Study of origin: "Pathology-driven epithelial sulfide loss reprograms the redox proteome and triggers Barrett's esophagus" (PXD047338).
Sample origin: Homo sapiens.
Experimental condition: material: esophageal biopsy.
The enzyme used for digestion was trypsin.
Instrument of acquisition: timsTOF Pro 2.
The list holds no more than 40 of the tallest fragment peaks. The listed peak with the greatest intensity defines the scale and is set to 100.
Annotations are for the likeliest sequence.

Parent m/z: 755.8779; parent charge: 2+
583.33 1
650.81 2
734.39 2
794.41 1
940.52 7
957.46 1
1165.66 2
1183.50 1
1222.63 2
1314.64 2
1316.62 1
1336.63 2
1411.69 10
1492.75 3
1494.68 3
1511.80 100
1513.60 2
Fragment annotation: y7 at 794.41, y8 at 957.46, y11 at 1314.64, y12 at 1411.69, b12 at 1336.63
Possible peptides: {"VPNDKYYGAQTVR": 0.90}
Chemical formula: C67H103N19O21 | Monoisotopic mass: 1509.7576 Da | Precursor error: -10.8 ppm | Cleavages seen: 5 of 12 | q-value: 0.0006 | Protein: Fumarate hydratase, mitochondrial (FH, P07954) | Protein's organism: Homo sapiens | Precursor neutral mass: 1509.741 Da | Residues the ladder does not order: N3-K5, Y7-V12